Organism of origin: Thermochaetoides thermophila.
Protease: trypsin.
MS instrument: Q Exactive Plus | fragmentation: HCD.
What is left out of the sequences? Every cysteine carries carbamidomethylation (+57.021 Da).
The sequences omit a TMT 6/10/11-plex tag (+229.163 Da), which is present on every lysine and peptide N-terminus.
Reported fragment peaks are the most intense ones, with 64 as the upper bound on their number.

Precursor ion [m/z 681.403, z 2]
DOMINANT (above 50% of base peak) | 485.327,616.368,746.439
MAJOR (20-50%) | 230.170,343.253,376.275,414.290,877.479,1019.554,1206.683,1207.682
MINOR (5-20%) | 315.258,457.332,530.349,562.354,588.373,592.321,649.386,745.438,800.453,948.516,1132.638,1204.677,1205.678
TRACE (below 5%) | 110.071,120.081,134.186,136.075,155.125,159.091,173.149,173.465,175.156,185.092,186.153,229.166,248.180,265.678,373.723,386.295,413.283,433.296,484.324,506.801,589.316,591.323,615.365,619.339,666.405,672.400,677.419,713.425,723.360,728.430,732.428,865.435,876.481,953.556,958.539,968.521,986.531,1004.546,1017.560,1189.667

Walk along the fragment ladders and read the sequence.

The precursor's neutral mass is 1360.791 Da, given m/z 681.403 and charge 2+.

y series, C-terminal end first, starting from the mass of water plus a proton (19.018):
y1 376.275: +357.257 = K(+229.16)
y2 562.354: +186.079 = W
y3 649.386: +87.032 = S
y4 746.439: +97.053 = P
y5 877.479: +131.040 = M
y6 948.516: +71.037 = A
y7 1019.554: +71.038 = A
Intact peptide (MH+) less the final y ion: 342.24 = L/I with the terminal +229.16

From the N-terminus, the b series, with one proton (1.007) as its origin:
b1 343.253: +342.246 = L/I with the terminal +229.16
b2 414.290: +71.037 = A
b3 485.327: +71.037 = A
b4 616.368: +131.041 = M
b5 713.425: +97.057 = P
b6 800.453: +87.028 = S
b7 986.531: +186.078 = W
How far from the last b ion to MH+ minus water? 357.26 = K(+229.16)

The peptide matched here is LAAMPSWK; its mass is calculated as 1360.794 Da. These steps cannot tell L from I.

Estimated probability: 99%
Identified fragments: {"159.091": "imm. W", "185.092": "internal PS", "230.170": "whole tag", "315.258": "a1+", "343.253": "b1+", "373.723": "y4++", "376.275": "y1+", "386.295": "a2+", "414.290": "b2+", "457.332": "a3+", "485.327": "b3+", "562.354": "y2+", "588.373": "a4+", "616.368": "b4+", "649.386": "y3+", "672.400": "prec-H2O++", "713.425": "b5+", "728.430": "y4-H2O+", "746.439": "y4+", "800.453": "b6+", "877.479": "y5+", "948.516": "y6+", "958.539": "a7+", "968.521": "b7-H2O+", "986.531": "b7+", "1019.554": "y7+"}